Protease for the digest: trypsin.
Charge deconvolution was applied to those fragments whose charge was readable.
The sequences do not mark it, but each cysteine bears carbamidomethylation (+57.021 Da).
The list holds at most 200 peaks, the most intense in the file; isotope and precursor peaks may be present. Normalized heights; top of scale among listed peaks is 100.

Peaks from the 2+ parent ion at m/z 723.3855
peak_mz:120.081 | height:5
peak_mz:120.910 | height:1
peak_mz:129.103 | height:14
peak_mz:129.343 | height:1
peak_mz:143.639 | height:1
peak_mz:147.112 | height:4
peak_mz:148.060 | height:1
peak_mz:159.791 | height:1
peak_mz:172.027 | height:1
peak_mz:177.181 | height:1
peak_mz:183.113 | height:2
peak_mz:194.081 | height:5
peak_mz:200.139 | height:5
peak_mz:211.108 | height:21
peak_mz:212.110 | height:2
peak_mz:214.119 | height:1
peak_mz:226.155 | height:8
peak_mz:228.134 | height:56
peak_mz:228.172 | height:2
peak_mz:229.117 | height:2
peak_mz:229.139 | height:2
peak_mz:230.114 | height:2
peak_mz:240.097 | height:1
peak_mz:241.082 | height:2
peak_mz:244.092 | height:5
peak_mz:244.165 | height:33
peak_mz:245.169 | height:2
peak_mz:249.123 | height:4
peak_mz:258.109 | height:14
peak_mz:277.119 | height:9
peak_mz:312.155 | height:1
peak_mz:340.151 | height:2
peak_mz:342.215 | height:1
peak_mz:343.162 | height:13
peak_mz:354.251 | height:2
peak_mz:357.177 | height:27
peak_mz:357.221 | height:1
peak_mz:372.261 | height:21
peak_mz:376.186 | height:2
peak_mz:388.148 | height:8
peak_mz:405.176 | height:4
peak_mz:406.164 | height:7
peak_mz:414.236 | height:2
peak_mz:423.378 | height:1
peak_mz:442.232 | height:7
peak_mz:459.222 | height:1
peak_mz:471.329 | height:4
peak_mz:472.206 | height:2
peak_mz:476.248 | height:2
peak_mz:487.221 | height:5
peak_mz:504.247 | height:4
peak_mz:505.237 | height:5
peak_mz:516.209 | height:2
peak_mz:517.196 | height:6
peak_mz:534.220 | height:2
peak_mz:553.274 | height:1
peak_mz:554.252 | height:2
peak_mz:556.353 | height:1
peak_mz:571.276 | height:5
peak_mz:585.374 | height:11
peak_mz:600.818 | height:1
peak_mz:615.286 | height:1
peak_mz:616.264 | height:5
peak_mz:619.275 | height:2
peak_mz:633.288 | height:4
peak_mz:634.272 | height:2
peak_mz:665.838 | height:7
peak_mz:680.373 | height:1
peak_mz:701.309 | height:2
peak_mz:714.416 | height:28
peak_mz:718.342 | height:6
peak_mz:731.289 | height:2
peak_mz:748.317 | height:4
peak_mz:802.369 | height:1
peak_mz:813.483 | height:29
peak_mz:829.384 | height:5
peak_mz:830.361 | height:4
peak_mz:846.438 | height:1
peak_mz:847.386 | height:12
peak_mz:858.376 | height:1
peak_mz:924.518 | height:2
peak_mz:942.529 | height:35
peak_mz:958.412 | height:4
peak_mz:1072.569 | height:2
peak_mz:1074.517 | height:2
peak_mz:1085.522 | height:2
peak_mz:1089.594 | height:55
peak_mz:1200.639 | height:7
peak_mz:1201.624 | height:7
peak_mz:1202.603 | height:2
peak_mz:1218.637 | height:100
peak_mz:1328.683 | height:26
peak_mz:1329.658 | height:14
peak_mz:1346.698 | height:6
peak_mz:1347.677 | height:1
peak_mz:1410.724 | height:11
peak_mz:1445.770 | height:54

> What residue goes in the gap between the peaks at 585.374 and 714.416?
A residue mass of 129.043, that of glutamate (E), matches the observed gap of 129.042.

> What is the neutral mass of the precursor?
The value is 1444.756 Da, the product of (m/z − 1.00728) and 2.

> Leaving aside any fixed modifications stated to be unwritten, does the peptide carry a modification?
No, none.

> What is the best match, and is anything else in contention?
VQEFEVENVKPK (prob. 0.99)

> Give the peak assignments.
y1: 147.112
y2: 244.165
y3: 372.261
y4: 471.329
y5: 585.374
y6: 714.416
y7: 813.483
y8: 942.529
y9: 1089.594
y10: 1218.637
y11: 1346.698
b2: 228.134
b3: 357.177
b4: 504.247
b5: 633.288
b9: 1074.517
b10: 1202.603
y1-H2O: 129.103
y2-H2O: 226.155
y3-H2O: 354.251
y8-H2O: 924.518
y9-NH3: 1072.569
y10-H2O++: 600.818
y11-H2O: 1328.683
y11-NH3: 1329.658
b2-NH3: 211.108
b3-NH3: 340.151
b4-NH3: 487.221
b5-NH3: 616.264
b8-NH3: 958.412
a2: 200.139
a4: 476.248
p: 1445.770
internal NV: 214.119
internal VK: 228.172
internal EV: 229.117
internal QE-CO: 230.114
internal QE-H2O: 240.097
internal EN: 244.092
internal EF-CO: 249.123
internal QE: 258.109
internal EF: 277.119
internal NVK: 342.215
internal VEN: 343.162
internal FEV: 376.186
internal EFE-H2O: 388.148
internal QEF: 405.176
internal EFE: 406.164
internal VENV: 442.232
internal EVEN: 472.206
internal QEFE: 534.220
imm(F): 120.081
b2-NH3 isotope: 212.110
b2 isotope: 229.139
y2 isotope: 245.169

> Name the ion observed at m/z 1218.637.
The signal at m/z 1218.637 corresponds to y10, namely the last 10 residues (EFEVENVKPK), charge 1+.